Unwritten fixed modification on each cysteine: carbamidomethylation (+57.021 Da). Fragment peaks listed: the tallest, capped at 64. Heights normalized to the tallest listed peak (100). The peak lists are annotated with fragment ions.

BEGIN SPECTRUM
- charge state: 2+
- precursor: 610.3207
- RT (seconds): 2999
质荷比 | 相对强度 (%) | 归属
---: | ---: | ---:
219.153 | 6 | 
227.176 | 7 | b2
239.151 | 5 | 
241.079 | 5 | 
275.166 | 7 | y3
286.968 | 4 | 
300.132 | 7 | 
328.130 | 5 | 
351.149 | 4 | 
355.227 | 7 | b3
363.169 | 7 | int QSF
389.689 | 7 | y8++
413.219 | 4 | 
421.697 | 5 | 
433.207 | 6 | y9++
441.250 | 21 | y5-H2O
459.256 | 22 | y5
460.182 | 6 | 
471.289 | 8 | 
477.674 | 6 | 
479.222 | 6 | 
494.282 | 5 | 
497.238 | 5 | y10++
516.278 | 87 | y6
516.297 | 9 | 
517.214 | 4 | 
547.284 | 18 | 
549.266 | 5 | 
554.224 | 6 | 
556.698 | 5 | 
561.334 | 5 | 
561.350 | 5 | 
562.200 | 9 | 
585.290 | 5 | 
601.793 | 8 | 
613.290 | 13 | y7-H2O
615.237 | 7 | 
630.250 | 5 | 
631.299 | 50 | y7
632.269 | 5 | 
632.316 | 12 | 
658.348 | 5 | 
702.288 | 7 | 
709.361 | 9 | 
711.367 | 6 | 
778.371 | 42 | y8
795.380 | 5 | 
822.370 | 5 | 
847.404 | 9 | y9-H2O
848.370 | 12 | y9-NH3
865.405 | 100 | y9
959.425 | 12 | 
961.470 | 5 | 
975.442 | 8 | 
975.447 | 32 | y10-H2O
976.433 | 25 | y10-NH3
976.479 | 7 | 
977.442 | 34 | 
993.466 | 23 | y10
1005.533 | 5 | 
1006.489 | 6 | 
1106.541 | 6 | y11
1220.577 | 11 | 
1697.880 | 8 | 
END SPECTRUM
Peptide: ILQSFDGPSGAK 99%
Precursor error: +2.0 ppm; Bond coverage: 8 of 11; Protein match: Phosphatidylethanolamine N-methyltransferase (cho2, O74787); Position in protein: 892-903; Taxon: Schizosaccharomyces pombe; Observed mass: 1218.627 Da

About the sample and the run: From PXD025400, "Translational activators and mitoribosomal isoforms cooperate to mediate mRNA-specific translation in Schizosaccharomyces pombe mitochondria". Sample species: Schizosaccharomyces pombe 927. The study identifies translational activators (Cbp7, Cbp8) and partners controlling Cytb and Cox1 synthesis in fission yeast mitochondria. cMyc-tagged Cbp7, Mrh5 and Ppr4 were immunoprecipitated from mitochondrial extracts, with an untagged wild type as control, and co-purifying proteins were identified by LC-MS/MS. Protein cleavage by trypsin. Spectra were acquired on timsTOF Pro.